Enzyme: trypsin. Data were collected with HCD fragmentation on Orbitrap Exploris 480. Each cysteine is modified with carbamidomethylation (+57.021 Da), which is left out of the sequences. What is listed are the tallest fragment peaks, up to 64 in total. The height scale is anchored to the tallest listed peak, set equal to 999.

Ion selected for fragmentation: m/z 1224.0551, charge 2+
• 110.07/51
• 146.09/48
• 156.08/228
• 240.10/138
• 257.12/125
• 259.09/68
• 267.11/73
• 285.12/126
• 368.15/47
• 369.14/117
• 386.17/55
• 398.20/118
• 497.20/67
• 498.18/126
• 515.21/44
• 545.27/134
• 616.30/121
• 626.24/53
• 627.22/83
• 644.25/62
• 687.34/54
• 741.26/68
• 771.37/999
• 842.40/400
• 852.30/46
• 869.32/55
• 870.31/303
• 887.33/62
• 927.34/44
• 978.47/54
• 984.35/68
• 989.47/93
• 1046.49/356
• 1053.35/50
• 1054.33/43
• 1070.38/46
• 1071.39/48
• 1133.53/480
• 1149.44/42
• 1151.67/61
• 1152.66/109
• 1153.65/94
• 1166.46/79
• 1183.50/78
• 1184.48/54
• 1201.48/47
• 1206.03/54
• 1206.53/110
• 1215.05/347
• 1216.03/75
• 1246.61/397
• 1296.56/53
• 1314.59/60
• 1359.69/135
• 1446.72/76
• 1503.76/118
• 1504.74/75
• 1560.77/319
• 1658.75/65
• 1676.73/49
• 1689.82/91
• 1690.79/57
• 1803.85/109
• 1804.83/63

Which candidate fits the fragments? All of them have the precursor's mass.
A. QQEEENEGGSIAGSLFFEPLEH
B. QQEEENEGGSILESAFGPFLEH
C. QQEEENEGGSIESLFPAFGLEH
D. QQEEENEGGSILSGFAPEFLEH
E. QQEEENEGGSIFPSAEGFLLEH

Answer D: QQEEENEGGSILSGFAPEFLEH. b and y ions matched in the spectrum: 18 for A, 19 for B, 16 for C, 23 for D and 16 for E.

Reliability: firm
Fragment ions: immonium H = 110.07, y1 = 156.08, b2-NH3 = 240.10, b2 = 257.12, EE internal = 259.09, y2-H2O = 267.11, y2 = 285.12, b3-H2O = 368.15, b3-NH3 = 369.14, b3 = 386.17, y3 = 398.20, b4-H2O = 497.20, b4-NH3 = 498.18, b4 = 515.21, y4 = 545.27, PEFLE internal = 616.30, b5-H2O = 626.24, b5-NH3 = 627.22, b5 = 644.25, b6-NH3 = 741.26, y6 = 771.37, y7 = 842.40, b7-H2O = 869.32, b7-NH3 = 870.31, b7 = 887.33, b8-NH3 = 927.34, b9-NH3 = 984.35, y8 = 989.47, y9 = 1046.49, b10-NH3 = 1071.39, y10 = 1133.53, b11-NH3 = 1184.48, precursor-H2O²⁺ = 1215.05, y11 = 1246.61, b12-H2O = 1296.56, b12 = 1314.59, y12 = 1359.69, y13 = 1446.72, y14 = 1503.76, y15 = 1560.77, b16 = 1676.73, y16 = 1689.82, y17 = 1803.85